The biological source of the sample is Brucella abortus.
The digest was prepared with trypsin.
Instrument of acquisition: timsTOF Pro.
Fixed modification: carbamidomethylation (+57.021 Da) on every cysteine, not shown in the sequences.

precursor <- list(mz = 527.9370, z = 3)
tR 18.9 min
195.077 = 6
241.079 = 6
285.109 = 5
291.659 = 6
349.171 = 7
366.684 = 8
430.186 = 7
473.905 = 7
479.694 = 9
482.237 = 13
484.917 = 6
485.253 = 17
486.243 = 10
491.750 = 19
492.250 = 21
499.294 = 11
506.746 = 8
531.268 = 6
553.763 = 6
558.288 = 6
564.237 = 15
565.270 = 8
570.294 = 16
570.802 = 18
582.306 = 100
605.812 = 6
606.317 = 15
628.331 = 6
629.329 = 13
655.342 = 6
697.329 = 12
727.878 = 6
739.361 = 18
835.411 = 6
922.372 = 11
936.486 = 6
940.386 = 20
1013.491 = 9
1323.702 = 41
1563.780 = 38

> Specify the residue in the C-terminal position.
R (arginine).

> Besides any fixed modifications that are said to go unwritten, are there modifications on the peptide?
No, nothing to report.

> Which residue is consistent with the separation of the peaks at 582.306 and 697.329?
Taking the difference yields 115.023, in agreement with aspartate (D), residue mass 115.027.

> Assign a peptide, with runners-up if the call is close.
{"EEIAKGEKDPFYR": "high, 99%"}

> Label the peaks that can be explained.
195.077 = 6 ?
241.079 = 6 b2-H2O
285.109 = 5 ?
291.659 = 6 y4++
349.171 = 7 y5++
366.684 = 8 ?
430.186 = 7 ?
473.905 = 7 ?
479.694 = 9 ?
482.237 = 13 ?
484.917 = 6 ?
485.253 = 17 y3
486.243 = 10 ?
491.750 = 19 b9-H2O++
492.250 = 21 b9-H2O++ 13C
499.294 = 11 ?
506.746 = 8 ?
531.268 = 6 ?
553.763 = 6 ?
558.288 = 6 ?
564.237 = 15 ?
565.270 = 8 y4-NH3
570.294 = 16 y9++
570.802 = 18 ?
582.306 = 100 y4
605.812 = 6 y10++
606.317 = 15 ?
628.331 = 6 b6
629.329 = 13 ?
655.342 = 6 ?
697.329 = 12 y5
727.878 = 6 ?
739.361 = 18 b7-H2O
835.411 = 6 ?
922.372 = 11 ?
936.486 = 6 ?
940.386 = 20 ?
1013.491 = 9 ?
1323.702 = 41 y11
1563.780 = 38 ?

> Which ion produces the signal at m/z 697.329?
mz=697.329; ion=y5; description=the last 5 residues (DPFYR), charge 1+